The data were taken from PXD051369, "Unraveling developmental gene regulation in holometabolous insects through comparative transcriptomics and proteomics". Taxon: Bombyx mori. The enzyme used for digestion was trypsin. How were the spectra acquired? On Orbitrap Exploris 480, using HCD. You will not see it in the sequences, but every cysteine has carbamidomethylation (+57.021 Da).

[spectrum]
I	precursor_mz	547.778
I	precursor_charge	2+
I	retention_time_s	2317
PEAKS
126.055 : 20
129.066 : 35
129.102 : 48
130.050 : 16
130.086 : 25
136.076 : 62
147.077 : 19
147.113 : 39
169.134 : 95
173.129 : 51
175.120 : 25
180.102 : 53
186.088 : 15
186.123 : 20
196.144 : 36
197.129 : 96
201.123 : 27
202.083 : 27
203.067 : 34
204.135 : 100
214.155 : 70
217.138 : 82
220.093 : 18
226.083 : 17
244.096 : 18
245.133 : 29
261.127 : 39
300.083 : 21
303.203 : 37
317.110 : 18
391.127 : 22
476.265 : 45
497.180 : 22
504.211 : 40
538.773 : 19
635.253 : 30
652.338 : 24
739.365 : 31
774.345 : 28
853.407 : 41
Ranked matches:
  QINSGYEVGK: almost certain
Modifications: none; Matched intensity: 36%; Backbone bonds with an ion: 6 of 9; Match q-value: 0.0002; Order not fixed by the main ion series: Q1-I2, G5-E7
Interpreted peaks: y(2) 204.135; a(2) 214.155; immonium Y 136.076; y(1)-H2O 129.102; y(8) 853.407; y(1) 147.113; y(3) 303.203; y(7) 739.365; b(7)-H2O 774.345; y(1)-NH3 130.086; y(6) 652.338; y(2)-H2O 186.123; prec-H2O²⁺ 538.773